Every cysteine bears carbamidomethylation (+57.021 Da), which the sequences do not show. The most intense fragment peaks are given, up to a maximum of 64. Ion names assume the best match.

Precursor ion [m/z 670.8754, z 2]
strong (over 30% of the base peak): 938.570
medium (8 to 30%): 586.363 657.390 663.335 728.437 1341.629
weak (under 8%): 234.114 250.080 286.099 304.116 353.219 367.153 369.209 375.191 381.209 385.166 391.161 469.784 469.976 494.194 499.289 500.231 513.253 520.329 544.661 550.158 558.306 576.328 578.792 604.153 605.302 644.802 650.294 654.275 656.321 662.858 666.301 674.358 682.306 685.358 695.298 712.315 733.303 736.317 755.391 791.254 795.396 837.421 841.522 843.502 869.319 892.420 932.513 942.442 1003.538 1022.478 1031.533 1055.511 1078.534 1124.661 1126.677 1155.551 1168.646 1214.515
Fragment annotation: 286.099 = b3-H2O, 304.116 = b3, 385.166 = b4-H2O, 469.784 = y10^2, 500.231 = b5, 586.363 = y6, 657.390 = y7, 728.437 = y8, 755.391 = b8, 841.522 = y9, 938.570 = y10, 1124.661 = y12
Candidate: SESVPLAAAVALGR (0.90)
Calculated monoisotopic mass: 1339.7460 Da; Mass error: -7.2 ppm; Bonds covered: 7 of 13; Precursor neutral mass: 1339.736 Da; Order not fixed by the main ion series: S1-E2, A9-R14

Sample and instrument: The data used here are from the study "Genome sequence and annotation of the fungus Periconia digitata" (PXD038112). The sample comes from Periconia digitata. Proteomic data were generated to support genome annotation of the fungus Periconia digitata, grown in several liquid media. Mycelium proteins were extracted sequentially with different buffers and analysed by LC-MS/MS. The sample: strain: Y3 (CNCM I-4278); material: mycelium. enzyme=trypsin. The peptides were measured on timsTOF Pro.